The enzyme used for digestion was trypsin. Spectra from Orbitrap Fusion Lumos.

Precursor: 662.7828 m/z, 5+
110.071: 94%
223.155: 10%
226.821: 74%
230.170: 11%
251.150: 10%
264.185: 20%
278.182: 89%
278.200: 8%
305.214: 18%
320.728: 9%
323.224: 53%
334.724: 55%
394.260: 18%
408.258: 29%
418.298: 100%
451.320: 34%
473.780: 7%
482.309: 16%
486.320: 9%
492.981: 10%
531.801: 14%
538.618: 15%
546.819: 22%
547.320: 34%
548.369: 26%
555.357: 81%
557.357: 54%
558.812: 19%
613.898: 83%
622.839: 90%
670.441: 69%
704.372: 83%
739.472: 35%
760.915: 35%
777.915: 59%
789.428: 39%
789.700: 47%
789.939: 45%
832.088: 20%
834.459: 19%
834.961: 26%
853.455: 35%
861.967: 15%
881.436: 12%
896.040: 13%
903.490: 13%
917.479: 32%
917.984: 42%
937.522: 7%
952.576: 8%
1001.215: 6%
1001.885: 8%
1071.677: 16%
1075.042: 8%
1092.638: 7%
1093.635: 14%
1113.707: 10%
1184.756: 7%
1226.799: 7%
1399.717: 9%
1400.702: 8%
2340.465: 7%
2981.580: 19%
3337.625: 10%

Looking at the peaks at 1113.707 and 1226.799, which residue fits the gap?
The spacing comes out at 113.092. That corresponds to leucine or isoleucine (L/I), residue mass 113.084.

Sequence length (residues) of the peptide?
24 residues in total.

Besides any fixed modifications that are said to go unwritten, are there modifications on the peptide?
Yes. Reportable: a TMTpro tag on the N-terminus and a TMTpro tag on K20.

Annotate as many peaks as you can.
y(4) at 482.31, y(6) 2+ +GK(tmtpro) at 486.32, y(8) +AA at 1113.71, y(8) 2+ at 557.36, y(9) +L at 1226.80, y(9) 2+ at 613.90, y(10) 2+ +L at 670.44, y(11) 3+ +H at 492.98, b(7) 2+ at 558.81, b(8) 2+ +Q at 622.84, b(9) 2+ +Y at 704.37, b(10) 2+ +I at 760.92, b(11) 2+ +G at 789.43, b(12) 2+ +Q at 853.46, b(13) 2+ +Q at 917.48, a(1) at 408.26, immonium H at 110.07, intact tag at 305.21, b(13) 2+ M+1 at 917.98

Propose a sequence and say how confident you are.
1. (tmtpro)-MRPENLAQYIGQQHLLAAGK(tmtpro)PLPR (secure)

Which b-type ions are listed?
b7, b8, b9, b10, b11, b12 and b13.

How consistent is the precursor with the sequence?
The deviation from the calculated m/z of 662.7831 is -0.4 ppm.

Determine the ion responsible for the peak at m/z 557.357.
The annotation at m/z 557.357 is y(8) 2+, which stands for the last 8 residues (AAGKPLPR), charge 2+.